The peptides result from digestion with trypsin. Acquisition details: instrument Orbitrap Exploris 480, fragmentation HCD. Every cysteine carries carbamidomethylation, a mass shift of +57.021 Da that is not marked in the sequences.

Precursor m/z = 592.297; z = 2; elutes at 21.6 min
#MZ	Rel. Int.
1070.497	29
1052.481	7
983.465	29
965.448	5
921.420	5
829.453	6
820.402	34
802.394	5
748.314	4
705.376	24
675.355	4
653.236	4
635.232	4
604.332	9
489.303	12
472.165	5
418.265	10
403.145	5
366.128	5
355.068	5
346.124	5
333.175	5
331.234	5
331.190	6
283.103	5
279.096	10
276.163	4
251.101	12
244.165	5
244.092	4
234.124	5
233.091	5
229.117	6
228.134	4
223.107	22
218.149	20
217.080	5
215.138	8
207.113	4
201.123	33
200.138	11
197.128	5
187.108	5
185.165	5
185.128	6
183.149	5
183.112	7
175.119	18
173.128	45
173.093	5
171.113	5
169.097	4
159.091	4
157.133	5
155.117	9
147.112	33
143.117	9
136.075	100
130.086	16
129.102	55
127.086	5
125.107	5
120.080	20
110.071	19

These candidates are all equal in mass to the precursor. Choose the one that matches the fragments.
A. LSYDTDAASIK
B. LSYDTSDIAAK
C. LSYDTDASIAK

Best fit: C
A count of matched b and y ions gives 9 for A, 8 for B and 11 for C.

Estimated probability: 99%
Annotation:
147.112 → y1
218.149 → y2
331.234 → y3
418.265 → y4
489.303 → y5
604.332 → y6
705.376 → y7
820.402 → y8
983.465 → y9
1070.497 → y10
201.123 → b2
129.102 → y1-H2O
130.086 → y1-NH3
200.138 → y2-H2O
802.394 → y8-H2O
965.448 → y9-H2O
1052.481 → y10-H2O
183.112 → b2-H2O
748.314 → b7-H2O
173.128 → a2
157.133 → int. IA-CO
185.128 → int. IA
217.080 → int. DT
223.107 → int. SY-CO
233.091 → int. SY-H2O
251.101 → int. SY
279.096 → int. YD
366.128 → int. SYD
403.145 → int. DTDA
136.075 → Y immonium